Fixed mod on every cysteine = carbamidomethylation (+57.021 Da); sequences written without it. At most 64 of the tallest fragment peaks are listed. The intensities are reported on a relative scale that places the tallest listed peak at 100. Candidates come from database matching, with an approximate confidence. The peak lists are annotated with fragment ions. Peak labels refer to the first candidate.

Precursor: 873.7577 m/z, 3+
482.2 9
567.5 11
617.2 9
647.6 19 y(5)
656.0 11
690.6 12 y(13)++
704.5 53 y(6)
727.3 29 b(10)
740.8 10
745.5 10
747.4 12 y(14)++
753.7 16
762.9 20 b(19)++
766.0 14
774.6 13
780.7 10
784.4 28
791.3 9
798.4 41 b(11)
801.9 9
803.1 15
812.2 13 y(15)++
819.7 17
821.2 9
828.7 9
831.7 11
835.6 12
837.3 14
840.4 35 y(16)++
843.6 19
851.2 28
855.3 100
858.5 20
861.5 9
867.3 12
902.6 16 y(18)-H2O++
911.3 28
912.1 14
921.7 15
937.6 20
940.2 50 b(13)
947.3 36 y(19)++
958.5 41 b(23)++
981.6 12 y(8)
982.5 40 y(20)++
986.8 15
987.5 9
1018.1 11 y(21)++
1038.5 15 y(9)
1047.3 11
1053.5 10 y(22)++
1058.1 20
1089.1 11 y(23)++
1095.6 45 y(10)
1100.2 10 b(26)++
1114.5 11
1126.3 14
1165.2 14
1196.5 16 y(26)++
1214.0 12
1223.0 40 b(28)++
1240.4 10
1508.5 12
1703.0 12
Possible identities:
  GVASGAAAAAAAAGENNGLGGNYGPEFVR (0.99)
Mods: none
Calculated mass: 2618.2473 Da
Error: +1.5 ppm
Backbone bonds with an ion: 18 of 28
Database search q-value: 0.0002
Stretches of unproven order: G1-A3, S4-A6, N17-L19, N22-Y23, P25-E26, F27-V28

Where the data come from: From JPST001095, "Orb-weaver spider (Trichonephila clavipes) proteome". The specimen is from Trichonephila clavipes. Experimental condition: material: dragline silk. The protein sample was treated with trypsin for digestion. Data acquired on LTQ Orbitrap. Fragment m/z values are accurate only to about 0.5.